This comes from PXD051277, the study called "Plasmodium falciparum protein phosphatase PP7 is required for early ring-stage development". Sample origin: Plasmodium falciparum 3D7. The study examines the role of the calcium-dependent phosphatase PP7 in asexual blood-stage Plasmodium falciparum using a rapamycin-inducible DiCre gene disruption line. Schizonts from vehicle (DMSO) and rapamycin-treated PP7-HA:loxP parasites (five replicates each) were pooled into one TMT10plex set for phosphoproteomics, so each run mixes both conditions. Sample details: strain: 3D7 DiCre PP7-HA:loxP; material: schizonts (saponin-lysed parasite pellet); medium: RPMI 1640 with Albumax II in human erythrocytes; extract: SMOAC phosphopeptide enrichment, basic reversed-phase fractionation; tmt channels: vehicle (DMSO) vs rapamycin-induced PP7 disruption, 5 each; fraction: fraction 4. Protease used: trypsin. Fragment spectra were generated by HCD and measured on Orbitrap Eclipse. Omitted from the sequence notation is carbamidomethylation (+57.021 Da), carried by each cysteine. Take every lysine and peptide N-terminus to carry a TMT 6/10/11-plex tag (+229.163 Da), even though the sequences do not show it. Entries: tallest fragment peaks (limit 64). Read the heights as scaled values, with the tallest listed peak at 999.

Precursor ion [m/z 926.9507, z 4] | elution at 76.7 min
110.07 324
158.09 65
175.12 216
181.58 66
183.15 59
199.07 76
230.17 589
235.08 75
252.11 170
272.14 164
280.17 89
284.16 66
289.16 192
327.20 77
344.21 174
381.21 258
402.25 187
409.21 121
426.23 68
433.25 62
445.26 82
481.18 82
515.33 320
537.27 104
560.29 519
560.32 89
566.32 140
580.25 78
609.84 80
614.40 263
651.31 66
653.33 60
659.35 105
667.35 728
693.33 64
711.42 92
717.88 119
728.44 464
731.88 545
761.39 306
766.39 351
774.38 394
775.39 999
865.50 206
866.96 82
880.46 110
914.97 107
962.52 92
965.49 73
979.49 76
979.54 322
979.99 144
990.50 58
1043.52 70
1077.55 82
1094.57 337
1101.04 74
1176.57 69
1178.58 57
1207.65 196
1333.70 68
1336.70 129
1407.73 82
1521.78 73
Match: NTDVDKSDESPLS[Phospho]EQNAEIDNHNVLINR
Conf.: 70%
Other possibilities: NTDVDKSDES[Phospho]PLSEQNAEIDNHNVLINR (30%)
The site of the modification is ambiguous.
Species: Plasmodium falciparum
Labelled peaks for the first candidate:
- 175.12: y1
- 289.16: y2
- 402.25: y3
- 515.33: y4
- 614.40: y5
- 728.44: y6
- 865.50: y7
- 433.25: y7^2
- 979.54: y8
- 1094.57: y9
- 1207.65: y10
- 1336.70: y11
- 1407.73: y12
- 1521.78: y13
- 761.39: y13^2
- 344.21: b1
- 445.26: b2
- 560.29: b3
- 659.35: b4
- 774.38: b5
- 566.32: b6^2
- 609.84: b7^2
- 1333.70: b8
- 667.35: b8^2
- 731.88: b9^2
- 775.39: b10^2
- 880.46: b12^2
- 158.09: y1-17
- 272.14: y2-17
- 711.42: y6-17
- 962.52: y8-17
- 1077.55: y9-17
- 766.39: b10-18^2
- 914.97: b13-98^2
- 979.49: b14-98^2
- 1043.52: b15-98^2
- 252.11: internal NH
- 327.20: internal NVL
- 481.18: internal DNHN
- 560.32: internal DKS
- 110.07: imm. H
- 230.17: whole tag
- 979.99: b14-98^2 M+1